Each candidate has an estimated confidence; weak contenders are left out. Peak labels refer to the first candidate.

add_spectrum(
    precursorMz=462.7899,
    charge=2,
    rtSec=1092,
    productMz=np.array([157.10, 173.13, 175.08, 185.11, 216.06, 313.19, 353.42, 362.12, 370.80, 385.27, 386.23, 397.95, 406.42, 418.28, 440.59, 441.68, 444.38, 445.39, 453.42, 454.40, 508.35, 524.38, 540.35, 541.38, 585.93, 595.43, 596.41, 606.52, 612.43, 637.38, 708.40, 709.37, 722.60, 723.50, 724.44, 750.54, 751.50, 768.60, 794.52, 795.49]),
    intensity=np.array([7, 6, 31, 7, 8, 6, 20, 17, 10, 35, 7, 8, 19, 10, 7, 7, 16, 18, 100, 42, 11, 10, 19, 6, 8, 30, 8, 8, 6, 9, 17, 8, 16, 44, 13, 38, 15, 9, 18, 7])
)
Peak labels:
  175.08 y1
  185.11 b2
  313.19 b3
  370.80 y6++
  385.27 y3
  386.23 y3 isotope
  406.42 y7++
  453.42 p-H2O++
  524.38 y4-NH3
  540.35 b5
  612.43 y5
  637.38 b6
  750.54 b7
  751.50 b7 isotope
  794.52 y7-NH3
  795.49 y7-NH3 isotope
Best hit: IAQARPLR
Estimated confidence: firm
Chemical formula: C40H73N15O10
Calculated monoisotopic mass: 923.5665 Da
Matched intensity: 50%
Bonds covered: 6 of 7
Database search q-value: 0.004
Source protein: Uncharacterized GMC-type oxidoreductase Rv1279 (Rv1279, P9WMV5)
Residues: 428-435
Species: Mycobacterium tuberculosis
Precursor neutral mass: 923.565 Da

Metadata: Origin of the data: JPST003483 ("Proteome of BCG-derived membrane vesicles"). The sample was prepared from Mycobacterium tuberculosis variant bovis BCG. Conditions of this sample: strain: BCG; material: membrane vesicles; extract: SDS-PAGE in-gel tryptic digest. enzyme=trypsin. The instrument in this experiment was LTQ Orbitrap Velos Pro. Fragment masses are of low resolution, good to about 0.5 m/z.